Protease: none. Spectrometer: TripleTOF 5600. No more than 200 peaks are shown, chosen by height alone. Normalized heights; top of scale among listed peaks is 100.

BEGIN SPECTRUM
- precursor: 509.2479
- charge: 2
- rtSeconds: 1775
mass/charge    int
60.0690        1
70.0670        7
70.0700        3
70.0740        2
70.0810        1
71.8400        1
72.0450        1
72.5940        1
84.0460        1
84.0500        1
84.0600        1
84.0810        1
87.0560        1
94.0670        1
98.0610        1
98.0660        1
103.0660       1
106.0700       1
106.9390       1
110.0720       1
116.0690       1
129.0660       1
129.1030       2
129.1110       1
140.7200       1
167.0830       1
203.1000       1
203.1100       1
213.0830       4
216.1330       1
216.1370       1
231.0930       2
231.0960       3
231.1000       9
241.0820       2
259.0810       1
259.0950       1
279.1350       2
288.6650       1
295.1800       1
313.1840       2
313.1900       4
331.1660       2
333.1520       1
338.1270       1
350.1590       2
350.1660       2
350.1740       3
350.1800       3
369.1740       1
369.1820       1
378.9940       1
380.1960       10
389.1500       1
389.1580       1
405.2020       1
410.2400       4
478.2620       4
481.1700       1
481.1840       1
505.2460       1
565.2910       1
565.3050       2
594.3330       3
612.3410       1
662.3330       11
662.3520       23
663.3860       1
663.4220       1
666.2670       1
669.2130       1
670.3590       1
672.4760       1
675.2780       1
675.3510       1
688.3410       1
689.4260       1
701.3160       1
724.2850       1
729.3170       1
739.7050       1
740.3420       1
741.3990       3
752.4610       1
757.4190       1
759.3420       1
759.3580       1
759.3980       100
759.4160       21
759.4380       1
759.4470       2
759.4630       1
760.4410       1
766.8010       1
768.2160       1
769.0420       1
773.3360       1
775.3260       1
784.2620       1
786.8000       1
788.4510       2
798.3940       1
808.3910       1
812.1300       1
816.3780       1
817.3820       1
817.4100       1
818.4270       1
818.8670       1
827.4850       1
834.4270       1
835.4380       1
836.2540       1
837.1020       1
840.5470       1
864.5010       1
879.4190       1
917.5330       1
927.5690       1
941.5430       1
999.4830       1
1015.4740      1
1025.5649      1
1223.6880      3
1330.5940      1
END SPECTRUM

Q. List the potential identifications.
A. EEPPSKPSF
Confidence: 99%
Alternative assignments: none close

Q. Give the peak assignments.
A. 759.3980 (y7+); 662.3520 (y6+); 70.0670 (P immonium); 410.2400 (internal-PPSK); 313.1900 (internal-PSK); 478.2620 (y4+); 741.3990 (y7-H2O+); 350.1740 (y3+); 231.0960 (a2+); 241.0820 (b2-H2O+); 565.3050 (y5+); 259.0950 (b2+); 216.1370 (internal-SK); 84.0460 (E-H2O immonium); 295.1800 (internal-PSK-H2O); 84.0810 (K-NH3 immonium)

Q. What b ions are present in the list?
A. b2.